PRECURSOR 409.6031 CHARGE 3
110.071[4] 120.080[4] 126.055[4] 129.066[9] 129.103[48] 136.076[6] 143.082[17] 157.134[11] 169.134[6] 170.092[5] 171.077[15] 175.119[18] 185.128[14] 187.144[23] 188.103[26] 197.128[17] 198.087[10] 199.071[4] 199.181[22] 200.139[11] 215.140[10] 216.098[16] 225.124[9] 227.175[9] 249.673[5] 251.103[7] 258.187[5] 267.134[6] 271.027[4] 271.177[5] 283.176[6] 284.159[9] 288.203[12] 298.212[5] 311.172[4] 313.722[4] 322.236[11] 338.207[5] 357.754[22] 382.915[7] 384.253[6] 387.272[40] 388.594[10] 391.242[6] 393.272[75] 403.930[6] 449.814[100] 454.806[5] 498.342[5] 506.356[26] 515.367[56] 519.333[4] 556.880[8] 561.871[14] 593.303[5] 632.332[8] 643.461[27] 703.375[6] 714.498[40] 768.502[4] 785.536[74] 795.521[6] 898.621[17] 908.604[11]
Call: NTIIAAKKVLR
Estimated confidence: secure, 99%
Chemical formula: C55H103N17O14
Mass error: +0.3 ppm
Backbone bonds with an ion: 10 of 10
Taxon: Homo sapiens
Measured neutral mass: 1225.787 Da
Residues the ladder does not order: none
Matched peaks: [(175.119, "y1"), (288.203, "y2"), (387.272, "y3"), (515.367, "y4"), (258.187, "y4(2+)"), (643.461, "y5"), (322.236, "y5(2+)"), (714.498, "y6"), (357.754, "y6(2+)"), (785.536, "y7"), (393.272, "y7(2+)"), (898.621, "y8"), (449.814, "y8(2+)"), (506.356, "y9(2+)"), (556.880, "y10(2+)"), (216.098, "b2"), (271.177, "y2-NH3"), (498.342, "y4-NH3"), (249.673, "y4-NH3(2+)"), (313.722, "y5-NH3(2+)"), (768.502, "y7-NH3"), (198.087, "b2-H2O"), (199.071, "b2-NH3"), (311.172, "b3-H2O"), (188.103, "a2"), (403.930, "precursor-NH3(3+)"), (143.082, "int. AA"), (157.134, "int. IA-CO"), (185.128, "int. IA"), (187.144, "int. TI-CO"), (197.128, "int. TI-H2O"), (199.181, "int. II-CO"), (200.139, "int. AK"), (215.140, "int. TI"), (227.175, "int. II"), (298.212, "int. IIA")]

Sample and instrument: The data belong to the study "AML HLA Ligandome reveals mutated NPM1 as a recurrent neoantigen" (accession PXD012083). The sample is from Homo sapiens. Sample details: clinical group: acute myeloid leukemia; extract: HLA-bound peptides (immunoprecipitation). The peptides went into the measurement without being digested by a protease. Fragmentation was done with HCD.